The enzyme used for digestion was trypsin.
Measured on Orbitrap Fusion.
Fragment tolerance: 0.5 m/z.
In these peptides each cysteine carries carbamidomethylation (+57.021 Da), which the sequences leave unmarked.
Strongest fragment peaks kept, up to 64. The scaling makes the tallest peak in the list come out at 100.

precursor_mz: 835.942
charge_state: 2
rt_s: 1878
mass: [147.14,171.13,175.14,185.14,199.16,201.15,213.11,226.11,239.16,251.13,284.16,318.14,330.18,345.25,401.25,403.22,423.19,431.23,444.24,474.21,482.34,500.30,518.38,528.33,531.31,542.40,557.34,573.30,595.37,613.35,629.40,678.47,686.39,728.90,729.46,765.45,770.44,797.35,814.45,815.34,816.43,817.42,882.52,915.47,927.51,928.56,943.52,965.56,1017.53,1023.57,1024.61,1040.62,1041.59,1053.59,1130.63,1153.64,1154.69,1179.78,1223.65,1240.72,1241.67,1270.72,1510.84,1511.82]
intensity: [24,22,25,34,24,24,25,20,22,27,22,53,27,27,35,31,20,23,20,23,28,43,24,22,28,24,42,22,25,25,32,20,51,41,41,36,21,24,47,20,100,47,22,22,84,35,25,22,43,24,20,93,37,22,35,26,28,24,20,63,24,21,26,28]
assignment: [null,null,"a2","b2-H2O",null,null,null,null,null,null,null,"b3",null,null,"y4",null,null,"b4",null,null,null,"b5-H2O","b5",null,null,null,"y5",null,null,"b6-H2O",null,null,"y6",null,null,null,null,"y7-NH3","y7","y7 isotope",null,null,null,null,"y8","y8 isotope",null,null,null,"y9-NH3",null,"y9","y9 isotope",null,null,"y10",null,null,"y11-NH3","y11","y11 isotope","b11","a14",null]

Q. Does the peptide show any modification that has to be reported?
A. No, there is none to report.

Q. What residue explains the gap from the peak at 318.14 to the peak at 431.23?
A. Between the peaks lies a gap of 113.09, matching leucine or isoleucine (L/I), for which the residue mass is 113.08.

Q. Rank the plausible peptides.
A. TTDISIILQERPNGN
Match probability: 0.99
Lower-ranked matches: none in contention

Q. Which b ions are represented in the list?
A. b3, b4, b5 and b11.

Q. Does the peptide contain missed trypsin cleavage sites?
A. There are none.

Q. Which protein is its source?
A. 2-alkenal reductase (Nmar_0594, A9A361), residues 365 to 379.

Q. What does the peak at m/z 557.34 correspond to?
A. The peak at m/z 557.34 is the ion y5, which here means the last 5 residues (RPNGN), charge 1+.